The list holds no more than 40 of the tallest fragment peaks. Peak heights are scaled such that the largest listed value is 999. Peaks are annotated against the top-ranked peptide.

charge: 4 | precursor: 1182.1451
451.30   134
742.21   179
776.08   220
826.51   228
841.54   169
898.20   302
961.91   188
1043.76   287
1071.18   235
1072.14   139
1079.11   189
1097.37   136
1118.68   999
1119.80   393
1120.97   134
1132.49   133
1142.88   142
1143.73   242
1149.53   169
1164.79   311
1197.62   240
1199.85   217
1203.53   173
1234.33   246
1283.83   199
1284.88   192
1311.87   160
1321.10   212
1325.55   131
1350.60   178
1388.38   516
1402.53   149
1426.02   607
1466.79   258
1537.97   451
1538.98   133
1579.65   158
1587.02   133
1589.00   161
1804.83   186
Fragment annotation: 451.30 [y1]; 742.21 [b10 2+]; 776.08 [y9 2+]; 826.51 [y10 2+]; 841.54 [b12 2+]; 898.20 [b13 2+]; 961.91 [b14 2+]; 1043.76 [b15 2+]; 1079.11 [b16 2+]; 1118.68 [y8]; 1119.80 [y8 13C]; 1142.88 [b17 2+]; 1164.79 [y16 2+]; 1199.85 [b18 2+]; 1203.53 [b26 3+]; 1234.33 [b19-H2O 2+]; 1283.83 [b20-H2O 2+]; 1311.87 [b29 3+ or y19-H2O 2+]; 1321.10 [y19 2+]; 1388.38 [b32 3+]; 1402.53 [y20 2+]; 1426.02 [b33 3+]; 1466.79 [y21 2+]; 1537.97 [b24 2+]; 1579.65 [b25-H2O 2+ or b25-NH3 2+]; 1587.02 [y23 2+]; 1804.83 [b26 2+]
Best hit: (tmtpro)-VHEEEIAELQAQIQYAQISVEM(ox)DVTK(tmtpro)PDLSAALK(tmtpro)
Reliability: almost certain
PTMs: a TMTpro tag on the N-terminus, oxidation on M22, a TMTpro tag on K26 and a TMTpro tag on K34 | Matched intensity: 77% | Backbone bonds with an ion: 14 of 33 | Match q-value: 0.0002 | Species: Homo sapiens | Order not shown by the fragments: V1-Q10, S19-V24, P27-A32

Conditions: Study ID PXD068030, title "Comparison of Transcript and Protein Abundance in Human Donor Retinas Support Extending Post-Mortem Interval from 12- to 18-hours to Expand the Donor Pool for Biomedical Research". Species of origin: Homo sapiens. Sample conditions: material: retina (macular punch inferior to fovea); mixed in multiplex: post-mortem interval 12 h and 18 h, 7 donors; fraction: high pH fraction 29% acetonitrile. Protein digestion was performed with trypsin. Fragment spectra were generated by CID and measured on Orbitrap Eclipse. Fragment masses are of low resolution, good to about 0.5 m/z.